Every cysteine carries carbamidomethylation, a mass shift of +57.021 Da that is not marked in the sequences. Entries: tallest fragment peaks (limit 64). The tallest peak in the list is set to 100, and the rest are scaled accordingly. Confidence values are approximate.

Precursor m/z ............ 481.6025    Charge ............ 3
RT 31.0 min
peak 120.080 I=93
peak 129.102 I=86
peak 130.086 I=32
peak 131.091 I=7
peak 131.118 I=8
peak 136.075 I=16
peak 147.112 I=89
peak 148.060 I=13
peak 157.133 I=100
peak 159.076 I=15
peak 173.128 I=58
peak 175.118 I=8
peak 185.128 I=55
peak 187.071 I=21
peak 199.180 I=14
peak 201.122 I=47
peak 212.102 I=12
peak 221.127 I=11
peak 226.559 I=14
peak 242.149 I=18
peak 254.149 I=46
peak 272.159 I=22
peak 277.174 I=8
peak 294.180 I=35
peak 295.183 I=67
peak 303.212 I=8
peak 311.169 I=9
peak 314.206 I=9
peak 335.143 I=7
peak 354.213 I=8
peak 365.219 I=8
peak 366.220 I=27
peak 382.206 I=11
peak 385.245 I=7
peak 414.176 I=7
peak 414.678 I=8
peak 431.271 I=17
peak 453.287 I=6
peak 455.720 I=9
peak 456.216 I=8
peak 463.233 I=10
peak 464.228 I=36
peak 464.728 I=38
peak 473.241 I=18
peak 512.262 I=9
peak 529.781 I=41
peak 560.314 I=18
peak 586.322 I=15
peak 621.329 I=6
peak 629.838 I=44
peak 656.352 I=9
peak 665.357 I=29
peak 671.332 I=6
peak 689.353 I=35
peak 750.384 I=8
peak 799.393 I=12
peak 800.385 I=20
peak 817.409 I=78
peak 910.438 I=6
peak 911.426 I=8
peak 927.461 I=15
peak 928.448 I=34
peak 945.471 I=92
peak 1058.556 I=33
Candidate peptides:
1) LASLIQQEEQRK (secure, 99%)
Calculated mass: 1441.7889 Da
Precursor error: -2.2 ppm
Matched intensity: 69%
Bonds covered: 11 of 11
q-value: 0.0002
Source protein: Glycosidase (Ferpe_1926, H9UEN2)
Species: Fervidobacterium pennivorans
Measured neutral mass: 1441.786 Da
Order not shown by the fragments: none
Assignments: y1 (147.112); y2 (303.212); y3 (431.271); y4 (560.314); y5 (689.353); y6 (817.409); y7 (945.471); y7²⁺ (473.241); y8 (1058.556); y8²⁺ (529.781); y9²⁺ (586.322); y10²⁺ (629.838); y11²⁺ (665.357); b2 (185.128); b3 (272.159); b4 (385.245); y1-H2O (129.102); y1-NH3 (130.086); y6-NH3 (800.385); y7-H2O (927.461); y7-NH3 (928.448); y7-NH3²⁺ (464.728); y10-NH3²⁺ (621.329); y11-H2O²⁺ (656.352); b3-H2O (254.149); a2 (157.133); int(AS) (159.076); int(SL-CO) (173.128); int(SL) (201.122); int(IQ) (242.149); int(SLI) (314.206); y1-NH3 iso1 (131.091)

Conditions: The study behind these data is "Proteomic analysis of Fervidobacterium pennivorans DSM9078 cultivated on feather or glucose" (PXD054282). The analysed material came from Fervidobacterium pennivorans DSM 9078. The sample: strain: DSM 9078; genome: CP003260. Protease: trypsin. Instrument used: Orbitrap Exploris 480.